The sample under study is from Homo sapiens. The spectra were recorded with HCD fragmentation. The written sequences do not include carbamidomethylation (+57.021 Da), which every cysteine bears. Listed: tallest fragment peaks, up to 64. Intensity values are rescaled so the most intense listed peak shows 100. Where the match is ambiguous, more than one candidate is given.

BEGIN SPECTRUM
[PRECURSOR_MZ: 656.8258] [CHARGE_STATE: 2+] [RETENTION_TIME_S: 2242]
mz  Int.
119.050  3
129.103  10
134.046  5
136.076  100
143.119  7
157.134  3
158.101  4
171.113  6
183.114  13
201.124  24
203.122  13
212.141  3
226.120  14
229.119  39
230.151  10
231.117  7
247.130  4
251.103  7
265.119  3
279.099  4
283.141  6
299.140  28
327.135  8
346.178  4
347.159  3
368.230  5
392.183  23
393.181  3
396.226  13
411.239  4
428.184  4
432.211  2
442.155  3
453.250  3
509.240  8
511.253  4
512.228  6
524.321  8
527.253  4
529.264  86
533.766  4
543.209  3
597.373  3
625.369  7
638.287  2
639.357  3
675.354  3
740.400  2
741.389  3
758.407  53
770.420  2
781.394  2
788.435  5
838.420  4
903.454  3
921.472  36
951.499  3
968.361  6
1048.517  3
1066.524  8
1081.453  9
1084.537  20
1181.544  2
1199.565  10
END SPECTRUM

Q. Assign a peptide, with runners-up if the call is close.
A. LDYYTKPQGLD 99%

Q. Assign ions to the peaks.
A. 134.046 [y1+] | 136.076 [immonium Y] | 143.119 [internal GL-CO] | 171.113 [internal GL] | 201.124 [a2+] | 212.141 [internal TK-H2O] | 226.120 [internal PQ] | 229.119 [b2+] | 230.151 [internal TK] | 247.130 [y2+] | 251.103 [internal DY-CO] | 265.119 [internal YT] | 279.099 [internal DY] | 283.141 [internal PQG] | 299.140 [internal YY-CO] | 327.135 [internal YY] | 392.183 [b3+] | 396.226 [internal PQGL] | 411.239 [internal KPQG] | 428.184 [internal YYT] | 432.211 [y4+] | 511.253 [y5-H2O+] | 529.264 [y5+] | 533.766 [b9++] | 543.209 [internal DYYT] | 638.287 [b5-H2O+] | 740.400 [y7-H2O+] | 758.407 [y7+] | 903.454 [y8-H2O+] | 921.472 [y8+] | 1048.517 [b9-H2O+] | 1066.524 [b9+] | 1084.537 [y9+] | 1181.544 [y10-H2O+] | 1199.565 [y10+]

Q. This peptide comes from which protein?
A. Ankyrin repeat and MYND domain-containing protein 2 (ANKMY2, Q8IV38), residues 141 to 151.

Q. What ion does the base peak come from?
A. It is immonium Y at m/z 136.076: the immonium ion of tyrosine.

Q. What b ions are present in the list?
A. b2, b3 and b9.